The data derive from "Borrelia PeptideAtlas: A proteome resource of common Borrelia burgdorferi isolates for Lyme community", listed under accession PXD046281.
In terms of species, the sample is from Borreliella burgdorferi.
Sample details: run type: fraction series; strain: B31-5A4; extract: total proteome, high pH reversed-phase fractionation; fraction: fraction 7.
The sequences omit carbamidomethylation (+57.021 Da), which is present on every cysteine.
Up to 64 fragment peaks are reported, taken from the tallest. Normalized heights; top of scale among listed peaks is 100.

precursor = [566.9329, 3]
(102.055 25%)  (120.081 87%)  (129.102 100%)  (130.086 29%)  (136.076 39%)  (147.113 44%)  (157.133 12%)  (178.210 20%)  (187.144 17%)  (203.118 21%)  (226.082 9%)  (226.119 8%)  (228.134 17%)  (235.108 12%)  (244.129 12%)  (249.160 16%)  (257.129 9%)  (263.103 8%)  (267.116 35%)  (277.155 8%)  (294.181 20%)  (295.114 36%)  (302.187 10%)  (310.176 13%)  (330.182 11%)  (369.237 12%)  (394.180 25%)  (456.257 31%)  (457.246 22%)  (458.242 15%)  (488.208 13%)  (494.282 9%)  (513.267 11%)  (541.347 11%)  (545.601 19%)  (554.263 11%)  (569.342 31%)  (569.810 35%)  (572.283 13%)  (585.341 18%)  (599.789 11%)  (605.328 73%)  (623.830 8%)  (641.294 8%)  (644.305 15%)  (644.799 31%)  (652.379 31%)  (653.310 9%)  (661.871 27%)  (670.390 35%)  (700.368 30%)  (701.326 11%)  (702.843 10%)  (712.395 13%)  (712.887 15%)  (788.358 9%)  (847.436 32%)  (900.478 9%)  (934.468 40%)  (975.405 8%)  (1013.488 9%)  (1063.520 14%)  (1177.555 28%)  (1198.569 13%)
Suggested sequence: M(+15.99)FVQNESFDKYFK
Est. probability: 0.99
Elemental formula: C79H111N17O23S
Theoretical neutral mass: 1697.7759 Da
Backbone bonds with an ion: 11 of 12
Precursor neutral mass: 1697.777 Da
Peak annotations: 129.10 y1-H2O, 120.08 imm. F, 147.11 y1, 934.47 y7, 136.08 imm. Y, 295.11 b2, 267.12 a2, 847.44 y6, 644.80 y10-NH3^2, 700.37 y5, 130.09 y1-NH3, 1177.56 y9, 394.18 b3, 102.06 imm. E, 457.25 y3, 294.18 y2, 545.60 parent-CH4SO^3, 585.34 y4, 228.13 internal-VQ, 644.31 y10-H2O^2, 458.24 b4-CH4SO, 1063.52 y8, 572.28 b5-CH4SO, 235.11 internal-SF, 244.13 internal-DK, 701.33 b6-CH4SO, 554.26 internal-FDKY, 330.18 b3-CH4SO, 702.84 y11^2, 788.36 b7-CH4SO, 653.31 y10^2, 263.10 internal-FD, 277.16 y2-NH3